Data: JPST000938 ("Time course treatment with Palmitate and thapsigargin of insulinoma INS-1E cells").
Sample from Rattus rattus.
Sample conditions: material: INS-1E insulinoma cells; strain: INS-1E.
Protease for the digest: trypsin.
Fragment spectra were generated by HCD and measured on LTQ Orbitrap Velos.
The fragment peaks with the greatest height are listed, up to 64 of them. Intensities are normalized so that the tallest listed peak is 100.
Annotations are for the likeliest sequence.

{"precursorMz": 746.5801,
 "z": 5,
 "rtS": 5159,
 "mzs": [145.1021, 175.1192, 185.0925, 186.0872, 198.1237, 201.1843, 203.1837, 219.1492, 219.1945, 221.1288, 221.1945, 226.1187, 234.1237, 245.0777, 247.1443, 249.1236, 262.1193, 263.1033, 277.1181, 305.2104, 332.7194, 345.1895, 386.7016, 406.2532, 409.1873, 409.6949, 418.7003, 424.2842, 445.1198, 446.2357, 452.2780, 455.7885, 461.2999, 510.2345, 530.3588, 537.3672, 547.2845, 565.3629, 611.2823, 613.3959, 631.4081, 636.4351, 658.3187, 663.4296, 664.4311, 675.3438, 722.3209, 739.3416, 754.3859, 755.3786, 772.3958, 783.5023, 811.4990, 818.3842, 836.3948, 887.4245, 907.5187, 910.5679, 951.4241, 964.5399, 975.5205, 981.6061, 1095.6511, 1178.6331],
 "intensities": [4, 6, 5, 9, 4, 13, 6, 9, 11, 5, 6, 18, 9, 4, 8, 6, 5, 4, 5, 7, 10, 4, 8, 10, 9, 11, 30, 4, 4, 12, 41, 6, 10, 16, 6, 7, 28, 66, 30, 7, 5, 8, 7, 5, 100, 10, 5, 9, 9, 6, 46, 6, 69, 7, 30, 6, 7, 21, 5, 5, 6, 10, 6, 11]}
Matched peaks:
- 175.1192: y1
- 186.0872: int AN
- 198.1237: int PQ-CO
- 219.1492: int VF-CO
- 221.1288: int TF-CO
- 226.1187: int PQ
- 234.1237: int NF-CO
- 245.0777: int DE
- 247.1443: int VF
- 249.1236: int TF
- 262.1193: int NF
- 263.1033: int FD
- 277.1181: int FE
- 305.2104: intact tag
- 345.1895: y3-CH4SO
- 386.7016: y7-CH4SO^2+
- 409.1873: y3
- 409.6949: y7-H2O^2+
- 418.7003: y7^2+
- 424.2842: a1
- 446.2357: y4-CH4SO
- 452.2780: b1
- 510.2345: y4
- 530.3588: int PK(itraq8)
- 537.3672: a2
- 547.2845: y5-CH4SO
- 565.3629: b2
- 611.2823: y5
- 613.3959: int PK(itraq8)T-H2O
- 631.4081: int PK(itraq8)T
- 636.4351: a3
- 664.4311: b3
- 675.3438: y6-CH4SO
- 722.3209: y6-NH3
- 739.3416: y6
- 772.3958: y7-CH4SO
- 783.5023: a4
- 811.4990: b4
- 818.3842: y7-H2O
- 836.3948: y7
- 887.4245: y8-CH4SO
- 907.5187: int PK(itraq8)TFE
- 910.5679: b5
- 951.4241: y8
- 964.5399: int PK(itraq8)TFEG
- 981.6061: b6
- 1095.6511: b7
Shortlist:
* (itraq8)-FLVFVANFDENDPK(itraq8)TFEGVDPQTTSM(ox)R - 99%
Modified residues: an iTRAQ 8-plex tag on the N-terminus, an iTRAQ 8-plex tag on K14 and oxidation on M26 | Theoretical neutral mass: 3727.8653 Da | Precursor mass error: -0.3 ppm | Stretches of unproven order: F8-V19, S25-M26